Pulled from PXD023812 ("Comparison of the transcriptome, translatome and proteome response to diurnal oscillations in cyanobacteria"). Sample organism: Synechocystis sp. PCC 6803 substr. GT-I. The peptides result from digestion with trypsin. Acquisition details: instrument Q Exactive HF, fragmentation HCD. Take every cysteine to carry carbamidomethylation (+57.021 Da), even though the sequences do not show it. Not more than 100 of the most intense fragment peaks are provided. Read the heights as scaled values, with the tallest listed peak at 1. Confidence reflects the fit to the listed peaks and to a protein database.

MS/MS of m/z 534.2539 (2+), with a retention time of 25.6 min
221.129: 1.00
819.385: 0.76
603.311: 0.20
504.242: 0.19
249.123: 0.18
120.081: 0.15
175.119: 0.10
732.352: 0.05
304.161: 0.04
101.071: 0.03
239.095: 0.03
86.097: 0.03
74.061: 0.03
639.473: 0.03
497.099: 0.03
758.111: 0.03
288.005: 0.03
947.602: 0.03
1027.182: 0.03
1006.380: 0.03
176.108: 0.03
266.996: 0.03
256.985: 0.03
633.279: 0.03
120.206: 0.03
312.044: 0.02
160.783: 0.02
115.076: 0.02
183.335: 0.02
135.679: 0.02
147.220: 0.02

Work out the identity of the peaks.
m/z 175.119: y1+
m/z 304.161: y2+
m/z 504.242: y4+
m/z 603.311: y5+
m/z 732.352: y6+
m/z 819.385: y7+
m/z 249.123: b2+
m/z 74.061: a1+
m/z 221.129: a2+
m/z 120.081: F immonium

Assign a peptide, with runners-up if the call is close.
TFSEVAEER - firm

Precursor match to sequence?
m/z calculated: 534.2538. Resulting error: +0.1 ppm.